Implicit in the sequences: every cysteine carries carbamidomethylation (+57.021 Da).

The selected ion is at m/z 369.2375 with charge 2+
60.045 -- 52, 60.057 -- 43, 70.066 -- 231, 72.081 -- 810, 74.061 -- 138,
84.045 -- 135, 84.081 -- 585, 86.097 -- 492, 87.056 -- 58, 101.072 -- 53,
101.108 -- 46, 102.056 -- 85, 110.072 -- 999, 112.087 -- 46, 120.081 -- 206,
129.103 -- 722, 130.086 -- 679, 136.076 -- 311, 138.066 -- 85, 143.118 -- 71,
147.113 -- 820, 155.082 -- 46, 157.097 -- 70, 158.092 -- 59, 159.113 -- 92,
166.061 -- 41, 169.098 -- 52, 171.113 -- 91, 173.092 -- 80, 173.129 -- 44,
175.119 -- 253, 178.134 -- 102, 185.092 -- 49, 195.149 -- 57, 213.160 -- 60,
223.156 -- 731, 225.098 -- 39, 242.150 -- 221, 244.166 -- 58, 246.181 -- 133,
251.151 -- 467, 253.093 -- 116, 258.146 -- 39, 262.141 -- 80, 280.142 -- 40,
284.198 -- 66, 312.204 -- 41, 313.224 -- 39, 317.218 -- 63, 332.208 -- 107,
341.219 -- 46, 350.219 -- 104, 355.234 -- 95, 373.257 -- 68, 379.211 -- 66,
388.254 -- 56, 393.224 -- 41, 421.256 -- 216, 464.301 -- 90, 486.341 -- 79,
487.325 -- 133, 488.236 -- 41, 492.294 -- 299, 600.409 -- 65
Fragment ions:
mz,ion
147.11,y1 +K
246.18,y2 +V
317.22,y3 +A
388.25,y4 +A
487.33,y5 +V
244.17,y5^2+
600.41,y6 +I
251.15,b2 +HI
350.22,b3 +V
421.26,b4 +A
492.29,b5 +A
129.10,y1-18
130.09,y1-17
332.21,b3-18
223.16,a2
464.30,a5
143.12,internal VA-28
171.11,internal VA
213.16,internal IV
242.15,internal VAA
284.20,internal IVA
341.22,internal VAAV
355.23,internal IVAA
72.08,imm. V
84.08,imm. K-17
86.10,imm. L/I
101.11,imm. K
110.07,imm. H
Proposed peptide: HIVAAVK - very high, 99%
Mods: none
Calculated mass: 736.4596 Da
Share of listed intensity explained: 73%
From protein: transketolase (tkt-1, O17759)
Protein's organism: Caenorhabditis elegans
Order not shown by the fragments: none

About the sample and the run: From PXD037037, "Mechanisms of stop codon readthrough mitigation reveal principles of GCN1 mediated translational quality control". Species listed for the study: Caenorhabditis elegans and Homo sapiens. The sample was digested using trypsin. Peptides were fragmented with HCD and the spectra were recorded on Q Exactive HF.